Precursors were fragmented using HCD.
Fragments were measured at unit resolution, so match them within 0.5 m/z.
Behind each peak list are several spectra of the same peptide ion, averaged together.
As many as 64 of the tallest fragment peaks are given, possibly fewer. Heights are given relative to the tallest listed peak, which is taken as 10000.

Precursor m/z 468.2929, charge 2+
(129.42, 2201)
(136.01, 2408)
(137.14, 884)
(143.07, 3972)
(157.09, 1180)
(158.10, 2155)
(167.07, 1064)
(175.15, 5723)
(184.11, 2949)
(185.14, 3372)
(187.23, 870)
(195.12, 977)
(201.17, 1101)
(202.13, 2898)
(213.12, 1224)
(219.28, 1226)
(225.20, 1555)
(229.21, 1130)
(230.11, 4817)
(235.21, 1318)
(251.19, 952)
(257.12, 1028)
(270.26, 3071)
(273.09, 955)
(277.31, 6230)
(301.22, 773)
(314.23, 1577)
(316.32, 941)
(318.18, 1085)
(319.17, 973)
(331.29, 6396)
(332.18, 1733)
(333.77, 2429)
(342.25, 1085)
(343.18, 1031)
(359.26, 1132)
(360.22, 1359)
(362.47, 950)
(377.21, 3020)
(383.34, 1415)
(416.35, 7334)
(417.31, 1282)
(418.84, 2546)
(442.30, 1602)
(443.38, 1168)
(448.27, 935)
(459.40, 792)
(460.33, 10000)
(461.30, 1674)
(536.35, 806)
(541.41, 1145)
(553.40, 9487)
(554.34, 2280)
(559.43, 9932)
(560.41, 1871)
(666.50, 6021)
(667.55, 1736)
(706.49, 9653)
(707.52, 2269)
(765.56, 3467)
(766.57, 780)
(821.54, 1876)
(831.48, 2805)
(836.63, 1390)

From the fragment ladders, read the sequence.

The precursor ion (m/z 468.2929, charge 2+) has a neutral mass of 934.571 Da.

y series, reading in from the C-terminus, initial value water plus a proton (19.018):
y1 175.15: +156.13 = R
y3 359.26: +184.11 = a gap that may be A + L/I, or P + S (this step gives no order)
y4 416.35: +57.09 = G
y5 553.40: +137.05 = H
y6 666.50: +113.10 = L/I
y7 765.56: +99.06 = V
y8 836.63: +71.07 = A
From the last y ion up to MH+: 98.95 = V

b-ion ladder, read starting at the N-terminus, from a single proton (1.007):
b 270.26: +269.25 = a gap that may be L/I + R (this step gives no order)
b 383.34: +113.08 = L/I

From these steps alone: VAVLHG[gap 184.11]R. L = Leu or Ile.

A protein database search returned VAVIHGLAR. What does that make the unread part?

184.11 = LA (calculated 184.121)
Total: 934.571 Da calculated, 934.571 Da from the precursor.

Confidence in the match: almost certain
Ions assigned:
a2 143.07
y1 175.15
y2-NH3 229.21
b3 270.26
y5++ 277.31
y6++ 333.77
y3-NH3 342.25
y3 359.26
b4 383.34
y4 416.35
y4 isotope 417.31
y8++ 418.84
p-H2O++ 459.40
y5-NH3 536.35
y5 553.40
y5 isotope 554.34
b6-H2O 559.43
b6-H2O isotope 560.41
y6 666.50
y6 isotope 667.55
y7 765.56
y7 isotope 766.57
y8 836.63